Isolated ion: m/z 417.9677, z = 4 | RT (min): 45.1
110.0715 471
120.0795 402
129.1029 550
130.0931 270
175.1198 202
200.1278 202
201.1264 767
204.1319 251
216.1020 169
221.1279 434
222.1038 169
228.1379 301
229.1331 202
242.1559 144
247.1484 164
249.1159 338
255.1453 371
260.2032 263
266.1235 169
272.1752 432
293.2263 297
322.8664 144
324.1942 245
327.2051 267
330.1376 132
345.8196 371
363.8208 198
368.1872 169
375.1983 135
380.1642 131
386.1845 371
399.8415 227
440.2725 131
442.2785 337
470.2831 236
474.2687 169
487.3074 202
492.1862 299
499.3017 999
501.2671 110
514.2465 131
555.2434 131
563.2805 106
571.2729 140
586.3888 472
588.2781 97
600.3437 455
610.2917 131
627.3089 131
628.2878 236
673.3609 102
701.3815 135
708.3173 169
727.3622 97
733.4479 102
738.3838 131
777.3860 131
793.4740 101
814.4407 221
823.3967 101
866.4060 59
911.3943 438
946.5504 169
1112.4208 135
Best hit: TFHQGGVGGDITGGLPR
Conf.: 99%
Bond coverage: 10 of 16 | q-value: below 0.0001 | From protein: DNA-directed RNA polymerase subunit beta' (rpoC, Q8NT25) | Observed mass: 1667.842 Da | Residues whose order the peaks leave open: T1-H3, G8-I11, G14-L15
What each peak is:
ion	m/z
imm H	110.0715
imm F	120.0795
y1	175.1198
a2	221.1279
internal GGL	228.1379
b4-NH3²⁺	249.1159
y2-NH3	255.1453
y2	272.1752
b3	386.1845
y4	442.2785
y5	499.3017
b4	514.2465
b5	571.2729
y6	600.3437
b6	628.2878
b7	727.3622
b9-H2O	823.3967

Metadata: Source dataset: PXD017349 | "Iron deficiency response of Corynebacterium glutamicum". Species sampled: Corynebacterium glutamicum ATCC 13032. Cleavage enzyme: trypsin. Spectrometer: TripleTOF 6600.